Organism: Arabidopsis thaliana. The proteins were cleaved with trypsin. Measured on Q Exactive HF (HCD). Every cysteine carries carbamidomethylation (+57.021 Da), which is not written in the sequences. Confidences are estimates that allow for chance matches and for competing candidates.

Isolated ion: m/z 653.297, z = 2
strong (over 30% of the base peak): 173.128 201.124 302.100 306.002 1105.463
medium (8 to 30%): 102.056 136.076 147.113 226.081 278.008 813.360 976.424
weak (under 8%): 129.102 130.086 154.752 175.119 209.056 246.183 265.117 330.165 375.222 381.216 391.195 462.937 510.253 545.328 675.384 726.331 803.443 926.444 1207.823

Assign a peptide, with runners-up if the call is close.
TVEYSSEEYAK
Assignment confidence: 99%

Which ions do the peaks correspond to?
147.113 = y1 +K, 381.216 = y3 +YA, 510.253 = y4 +E, 726.331 = y6 +SE, 813.360 = y7 +S, 976.424 = y8 +Y, 1105.463 = y9 +E, 201.124 = b2 +TV, 330.165 = b3 +E, 129.102 = y1-H2O, 130.086 = y1-NH3, 173.128 = a2, 102.056 = imm(E), 136.076 = imm(Y)

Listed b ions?
b2 and b3.

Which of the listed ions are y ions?
y1, y3, y4, y6, y7, y8 and y9.